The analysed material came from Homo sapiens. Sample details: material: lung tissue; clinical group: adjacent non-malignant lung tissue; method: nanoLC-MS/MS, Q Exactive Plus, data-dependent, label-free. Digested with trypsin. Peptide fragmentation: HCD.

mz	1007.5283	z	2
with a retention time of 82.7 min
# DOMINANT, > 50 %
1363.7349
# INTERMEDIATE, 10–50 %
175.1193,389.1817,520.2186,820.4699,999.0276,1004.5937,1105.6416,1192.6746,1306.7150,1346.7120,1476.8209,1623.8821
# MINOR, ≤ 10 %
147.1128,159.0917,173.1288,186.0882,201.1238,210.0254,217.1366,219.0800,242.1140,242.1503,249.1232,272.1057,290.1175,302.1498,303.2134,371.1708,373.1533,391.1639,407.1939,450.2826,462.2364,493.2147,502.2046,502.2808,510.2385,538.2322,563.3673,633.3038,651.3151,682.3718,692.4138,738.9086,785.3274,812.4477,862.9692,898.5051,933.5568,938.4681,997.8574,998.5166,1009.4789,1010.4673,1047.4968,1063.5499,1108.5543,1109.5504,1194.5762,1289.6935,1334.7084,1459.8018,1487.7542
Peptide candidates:
1. MSATFIGNSTAIQELFKR: 85%
2. M[Oxidation]AATFIGNSTAIQELFKR: 5%
Modifications: none; Molecular formula: C89H144N24O27S; Calculated mass: 2013.0353 Da; Precursor mass error: +3.3 ppm; Matched intensity: 79%; Cleavages seen: 16 of 17; Measured neutral mass: 2013.042 Da; Order taken from the database: M1-S2
Peak assignments, taking the likeliest candidate: y1 = 175.1193, b2 = 219.0800, internal-IQ = 242.1503, internal-TF = 249.1232, b3-H2O = 272.1057, b3 = 290.1175, y2 = 303.2134, b4-H2O = 373.1533, b4 = 391.1639, internal-SATF = 407.1939, y3 = 450.2826, a5 = 510.2385, b5-H2O = 520.2186, b5 = 538.2322, y4 = 563.3673, b6-H2O = 633.3038, b6 = 651.3151, y12++ = 682.3718, y5 = 692.4138, y13++ = 738.9086, y14++ = 812.4477, y6 = 820.4699, y15++ = 862.9692, y16++ = 898.5051, y7 = 933.5568, p-H2O++ = 998.5166, p-NH3++ = 999.0276, y8 = 1004.5937, b10 = 1010.4673, y9 = 1105.6416, y10 = 1192.6746, b12 = 1194.5762, y11-NH3 = 1289.6935, y11 = 1306.7150, y12-NH3 = 1346.7120, y12 = 1363.7349, y13-NH3 = 1459.8018, y13 = 1476.8209, y14 = 1623.8821